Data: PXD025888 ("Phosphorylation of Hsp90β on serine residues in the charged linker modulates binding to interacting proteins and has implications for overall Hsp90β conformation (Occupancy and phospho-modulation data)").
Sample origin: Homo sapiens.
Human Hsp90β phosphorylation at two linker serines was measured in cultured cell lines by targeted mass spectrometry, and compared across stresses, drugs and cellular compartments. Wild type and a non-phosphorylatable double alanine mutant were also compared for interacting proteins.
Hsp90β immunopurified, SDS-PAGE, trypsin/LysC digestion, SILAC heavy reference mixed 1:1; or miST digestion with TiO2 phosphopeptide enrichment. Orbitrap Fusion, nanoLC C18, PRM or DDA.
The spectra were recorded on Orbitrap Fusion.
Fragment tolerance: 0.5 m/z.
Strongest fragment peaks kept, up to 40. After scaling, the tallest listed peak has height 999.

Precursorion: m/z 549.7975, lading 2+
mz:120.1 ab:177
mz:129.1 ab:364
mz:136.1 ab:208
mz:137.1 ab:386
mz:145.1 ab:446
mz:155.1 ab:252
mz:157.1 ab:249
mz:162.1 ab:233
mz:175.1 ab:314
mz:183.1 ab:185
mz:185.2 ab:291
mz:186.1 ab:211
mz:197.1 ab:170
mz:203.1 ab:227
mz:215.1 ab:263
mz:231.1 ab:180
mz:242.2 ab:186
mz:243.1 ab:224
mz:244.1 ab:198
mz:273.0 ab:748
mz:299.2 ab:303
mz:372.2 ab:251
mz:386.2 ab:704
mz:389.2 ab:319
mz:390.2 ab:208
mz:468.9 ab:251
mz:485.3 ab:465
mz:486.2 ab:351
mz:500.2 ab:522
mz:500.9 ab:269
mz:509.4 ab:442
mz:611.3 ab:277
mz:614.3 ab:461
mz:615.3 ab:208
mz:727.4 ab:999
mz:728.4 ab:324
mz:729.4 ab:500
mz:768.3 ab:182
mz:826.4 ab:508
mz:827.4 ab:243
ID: SGQVLEVSGSK[Label:13C(6)15N(2)] - 99%
PTMs: a heavy SILAC label on K11
Chemical formula: C39[13C]6H79N11[15N]2O18
Monoisotopic mass: 1097.5808 Da
Matched intensity: 52%
Backbone bonds with an ion: 9 of 10
Taxon: Homo sapiens
Precursor neutral mass: 1097.580 Da
Residues whose order the peaks leave open: S1-G2
What each peak is: 137.1 y1-H2O | 145.1 b2 | 155.1 y1 | 242.2 y2 | 243.1 y5(2+) | 273.0 b3 | 299.2 y3 | 372.2 b4 | 386.2 y4 | 468.9 y9-H2O(2+) | 485.3 y5 | 614.3 y6 | 615.3 y6 M+1 | 727.4 y7 | 728.4 y7 M+1 | 826.4 y8 | 827.4 y8 M+1